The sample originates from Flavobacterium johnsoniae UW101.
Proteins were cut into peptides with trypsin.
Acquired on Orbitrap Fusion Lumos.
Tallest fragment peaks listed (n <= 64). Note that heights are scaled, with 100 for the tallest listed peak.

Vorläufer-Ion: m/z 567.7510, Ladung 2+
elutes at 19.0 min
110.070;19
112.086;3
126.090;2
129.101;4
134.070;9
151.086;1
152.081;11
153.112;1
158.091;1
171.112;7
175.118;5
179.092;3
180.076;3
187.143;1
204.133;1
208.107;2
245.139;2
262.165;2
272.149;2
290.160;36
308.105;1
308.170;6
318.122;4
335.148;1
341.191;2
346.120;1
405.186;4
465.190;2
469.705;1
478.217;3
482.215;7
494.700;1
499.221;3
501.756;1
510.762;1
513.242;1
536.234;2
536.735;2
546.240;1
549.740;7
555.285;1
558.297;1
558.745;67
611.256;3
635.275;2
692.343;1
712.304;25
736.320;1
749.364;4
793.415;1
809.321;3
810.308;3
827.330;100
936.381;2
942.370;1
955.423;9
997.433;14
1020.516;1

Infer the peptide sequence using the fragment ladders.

Taking the precursor at m/z 567.7510 with its charge of 2+, we get a neutral mass of 1133.487 Da.

y-ion ladder, read starting at the C-terminus, from H2O plus a proton (19.018):
y1 175.118: +156.100 = R
y2 335.148: +160.030 = C(+57.02)
y3 482.215: +147.067 = F
y4 611.256: +129.041 = E
y5 712.304: +101.048 = T
y6 827.330: +115.026 = D
y7 955.423: +128.093 = K
Mass difference, last y ion to MH+: 179.07 = H with the terminal +42.01

With a proton (1.007) as the starting point, the b ladder from the N-terminus reads:
b1 180.076: +179.069 = H with the terminal +42.01
b2 308.170: +128.094 = K

Record: peptide (+42.01)-HKDTEFC(+57.02)R, matched; mass 1133.492 Da, calculated.

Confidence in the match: highly likely
Annotation: y1 = 175.118, y2 = 335.148, y3 = 482.215, y4 = 611.256, y5 = 712.304, y6 = 827.330, y7 = 955.423, y7^2 = 478.217, b1 = 180.076, b2 = 308.170, y1-17 = 158.091, y2-17 = 318.122, y3-17 = 465.190, y6-18 = 809.321, y6-17 = 810.308, y7-17^2 = 469.705, b2-18 = 290.160, b3-18 = 405.186, b5-18 = 635.275, b7-18 = 942.370, a1 = 152.081, parent-18^2 = 558.745, int(FC(+57.02)) = 308.105, int(DTE) = 346.120, Imm-H = 110.070, Imm-R-17 = 112.086